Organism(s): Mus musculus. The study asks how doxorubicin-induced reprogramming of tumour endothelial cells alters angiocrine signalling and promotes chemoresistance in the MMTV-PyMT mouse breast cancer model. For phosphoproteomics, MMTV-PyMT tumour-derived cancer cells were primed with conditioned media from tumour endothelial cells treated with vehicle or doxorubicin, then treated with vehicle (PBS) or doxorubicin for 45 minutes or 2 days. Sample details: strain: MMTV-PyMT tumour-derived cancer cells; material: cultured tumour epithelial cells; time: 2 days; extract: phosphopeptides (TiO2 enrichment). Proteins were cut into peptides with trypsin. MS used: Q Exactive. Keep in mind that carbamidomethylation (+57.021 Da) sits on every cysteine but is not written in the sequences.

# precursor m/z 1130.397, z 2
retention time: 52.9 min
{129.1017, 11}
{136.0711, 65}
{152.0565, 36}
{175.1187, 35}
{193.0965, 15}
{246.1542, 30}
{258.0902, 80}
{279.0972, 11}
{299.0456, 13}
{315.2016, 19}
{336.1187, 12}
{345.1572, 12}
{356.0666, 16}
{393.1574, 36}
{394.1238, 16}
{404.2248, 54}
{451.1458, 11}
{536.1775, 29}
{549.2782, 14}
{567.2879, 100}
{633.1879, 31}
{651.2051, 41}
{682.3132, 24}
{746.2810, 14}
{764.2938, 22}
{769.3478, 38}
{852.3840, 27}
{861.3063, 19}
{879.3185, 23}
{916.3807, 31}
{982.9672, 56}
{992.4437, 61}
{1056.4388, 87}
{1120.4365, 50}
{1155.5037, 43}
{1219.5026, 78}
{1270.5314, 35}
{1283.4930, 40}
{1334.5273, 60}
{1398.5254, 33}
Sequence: S[Phospho]MGYDDLDYGM[Oxidation]M[Oxidation]SDYGTAR
Assignment confidence: confident
Molecular formula: C89H131N22O39PS3 | Theoretical neutral mass: 2258.7844 Da | Measured neutral mass: 2258.779 Da | Order not shown by the fragments: S1-M2, Y4-L7, G10-M11, G16-T17
Peak assignments:
y_5	567.29
y_10-CH4SO	1056.44
b_3-H3PO4	258.09
y_11-CH4SO	1219.50
y_12-CH4SO	1334.53
y_4	404.22
y_10	1120.44
b_6-H3PO4	651.21
y_11	1283.49
y_7	769.35
y_1	175.12
y_12	1398.53
y_8	916.38
y_2	246.15
b_5-H3PO4	536.18
y_8-CH4SO	852.38
y_6	682.31
b_8-H3PO4	879.32
b_7-H3PO4	764.29
b_3	356.07
YDD internal	394.12
y_5-H2O	549.28
b_2	299.05
GYD internal	336.12
GYDD internal	451.15
YD internal	279.10